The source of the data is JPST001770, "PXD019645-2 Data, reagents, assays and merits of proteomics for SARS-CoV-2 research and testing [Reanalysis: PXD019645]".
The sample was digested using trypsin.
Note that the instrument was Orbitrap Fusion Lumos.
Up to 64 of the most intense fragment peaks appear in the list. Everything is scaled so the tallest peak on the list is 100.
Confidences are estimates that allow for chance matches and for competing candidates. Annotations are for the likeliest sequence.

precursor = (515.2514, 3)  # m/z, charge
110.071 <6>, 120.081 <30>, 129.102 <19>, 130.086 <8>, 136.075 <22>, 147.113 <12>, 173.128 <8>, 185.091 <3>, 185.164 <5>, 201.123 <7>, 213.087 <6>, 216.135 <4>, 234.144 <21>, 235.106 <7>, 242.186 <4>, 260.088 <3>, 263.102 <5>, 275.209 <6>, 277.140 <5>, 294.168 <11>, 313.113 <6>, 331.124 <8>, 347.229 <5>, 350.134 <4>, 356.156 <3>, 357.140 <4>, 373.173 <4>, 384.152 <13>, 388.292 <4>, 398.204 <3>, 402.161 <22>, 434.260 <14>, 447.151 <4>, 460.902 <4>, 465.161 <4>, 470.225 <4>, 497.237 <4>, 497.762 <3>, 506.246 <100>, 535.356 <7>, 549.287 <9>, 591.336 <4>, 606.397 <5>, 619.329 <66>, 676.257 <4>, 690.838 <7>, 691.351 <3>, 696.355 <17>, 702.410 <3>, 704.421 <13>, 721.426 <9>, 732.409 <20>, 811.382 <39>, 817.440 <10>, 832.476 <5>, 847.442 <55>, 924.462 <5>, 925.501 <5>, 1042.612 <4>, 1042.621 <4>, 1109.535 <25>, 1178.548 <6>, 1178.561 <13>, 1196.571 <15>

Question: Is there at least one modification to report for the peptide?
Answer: No modifications to list.

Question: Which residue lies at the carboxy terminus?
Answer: Lysine, K.

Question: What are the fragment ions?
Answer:
  120.081 immonium F
  129.102 y1-H2O
  130.086 y1-NH3
  136.075 immonium Y
  147.113 y1
  275.209 y2
  388.292 y3
  535.356 y4
  606.397 y5
  676.257 b6
  690.838 y12^2
  721.426 y6
  925.501 y8

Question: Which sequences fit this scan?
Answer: YPDENGFDAFLKK (confidence 99%)

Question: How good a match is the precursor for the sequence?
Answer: That is an error of -2.0 ppm, since the calculated m/z is 515.2524.

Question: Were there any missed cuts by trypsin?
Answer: Missed cleavage count: 1; located after K12.

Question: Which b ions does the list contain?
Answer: b6.

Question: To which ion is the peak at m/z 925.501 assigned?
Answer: m/z 925.501 = y8; the last 8 residues (GFDAFLKK), charge 1+.